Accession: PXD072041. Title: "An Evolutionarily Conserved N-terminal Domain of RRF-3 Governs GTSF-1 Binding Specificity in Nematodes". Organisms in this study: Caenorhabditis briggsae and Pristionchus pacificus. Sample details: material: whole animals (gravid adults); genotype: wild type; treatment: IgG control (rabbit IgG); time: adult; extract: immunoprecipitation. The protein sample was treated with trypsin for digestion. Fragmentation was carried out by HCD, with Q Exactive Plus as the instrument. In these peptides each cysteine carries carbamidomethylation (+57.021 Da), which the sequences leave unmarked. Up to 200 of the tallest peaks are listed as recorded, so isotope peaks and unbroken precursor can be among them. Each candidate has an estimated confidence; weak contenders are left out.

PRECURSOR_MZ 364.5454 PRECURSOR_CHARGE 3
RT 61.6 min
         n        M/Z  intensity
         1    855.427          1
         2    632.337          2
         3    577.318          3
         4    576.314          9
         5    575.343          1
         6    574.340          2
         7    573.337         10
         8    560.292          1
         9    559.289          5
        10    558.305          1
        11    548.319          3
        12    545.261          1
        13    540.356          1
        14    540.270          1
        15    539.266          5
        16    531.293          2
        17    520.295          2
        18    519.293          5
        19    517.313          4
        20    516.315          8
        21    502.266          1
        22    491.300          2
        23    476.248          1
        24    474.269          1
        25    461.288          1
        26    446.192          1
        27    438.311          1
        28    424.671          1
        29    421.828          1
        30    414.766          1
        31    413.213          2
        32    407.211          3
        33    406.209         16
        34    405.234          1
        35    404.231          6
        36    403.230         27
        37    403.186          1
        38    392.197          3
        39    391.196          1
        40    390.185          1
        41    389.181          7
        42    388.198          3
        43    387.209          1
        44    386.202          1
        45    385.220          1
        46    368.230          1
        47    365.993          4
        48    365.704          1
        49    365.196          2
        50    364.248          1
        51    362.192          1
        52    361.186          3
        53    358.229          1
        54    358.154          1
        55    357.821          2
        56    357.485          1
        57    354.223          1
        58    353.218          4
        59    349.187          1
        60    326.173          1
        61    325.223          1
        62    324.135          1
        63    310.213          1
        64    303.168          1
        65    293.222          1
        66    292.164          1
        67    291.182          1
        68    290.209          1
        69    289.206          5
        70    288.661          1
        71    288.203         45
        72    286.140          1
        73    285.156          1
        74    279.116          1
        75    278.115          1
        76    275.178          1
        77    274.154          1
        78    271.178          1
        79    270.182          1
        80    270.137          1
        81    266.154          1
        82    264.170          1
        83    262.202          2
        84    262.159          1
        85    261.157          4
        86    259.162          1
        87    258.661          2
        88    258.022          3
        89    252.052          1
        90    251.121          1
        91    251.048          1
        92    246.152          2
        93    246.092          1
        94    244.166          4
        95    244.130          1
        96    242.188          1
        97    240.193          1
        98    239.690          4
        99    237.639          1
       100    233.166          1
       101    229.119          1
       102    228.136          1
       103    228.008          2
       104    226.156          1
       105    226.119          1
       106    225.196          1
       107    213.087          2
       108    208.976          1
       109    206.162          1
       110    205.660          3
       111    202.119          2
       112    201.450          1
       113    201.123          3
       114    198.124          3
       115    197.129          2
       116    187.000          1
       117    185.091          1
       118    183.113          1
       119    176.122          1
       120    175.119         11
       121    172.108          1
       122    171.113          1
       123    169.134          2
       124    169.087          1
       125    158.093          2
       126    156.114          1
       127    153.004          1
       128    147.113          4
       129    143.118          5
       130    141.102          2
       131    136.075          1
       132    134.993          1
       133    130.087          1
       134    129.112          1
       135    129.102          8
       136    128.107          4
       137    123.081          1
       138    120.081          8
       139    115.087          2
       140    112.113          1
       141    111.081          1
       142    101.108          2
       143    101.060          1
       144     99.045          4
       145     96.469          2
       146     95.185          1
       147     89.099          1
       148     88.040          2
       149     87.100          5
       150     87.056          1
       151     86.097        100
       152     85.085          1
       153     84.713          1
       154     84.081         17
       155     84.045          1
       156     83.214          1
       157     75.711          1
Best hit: KYNLGLDIR
Estimated confidence: 99%
Alternative assignments: none found
Chemical formula: C49H82N14O14
Precursor error: +0.8 ppm
Order taken from the database: K1-Y2
Fragment matches: y_1 (175.119); y_2 (288.203); y_3 (403.230); y_3(2+) (202.119); y_4 (516.315); y_4(2+) (258.661); y_5 (573.337); b_2 (292.164); b_3 (406.209); b_4 (519.293); b_5 (576.314); b_5(2+) (288.661); y_1-NH3 (158.093); y_2-NH3 (271.178); y_3-H2O (385.220); y_3-NH3 (386.202); b_2-H2O (274.154); b_3-H2O (388.198); b_3-NH3 (389.181); b_4-NH3 (502.266); b_5-H2O (558.305); b_5-NH3 (559.289); a_1 (101.108); a_2 (264.170); a_4 (491.300); a_5 (548.319); int LG-CO (143.118); int LG (171.113); int LD-CO (201.123); int NL (228.136); int LD (229.119); int YN (278.115); int NLG (285.156); int GLD (286.140); int YNL (391.196); immonium K-NH3 (84.081); immonium L/I (86.097); immonium N (87.056); immonium D (88.040); immonium Y (136.075); immonium K-NH3 isotope (85.085); immonium L/I isotope (87.100); y_1 isotope (176.122); y_4(2+) isotope (259.162); y_2 isotope (289.206); y_2 2nd isotope (290.209); b_3-NH3 isotope (390.185); y_3 isotope (404.231); y_3 2nd isotope (405.234); b_3 isotope (407.211); y_4 isotope (517.313); b_4 isotope (520.295); b_5-NH3 isotope (560.292); y_5 isotope (574.340); y_5 2nd isotope (575.343); b_5 isotope (577.318)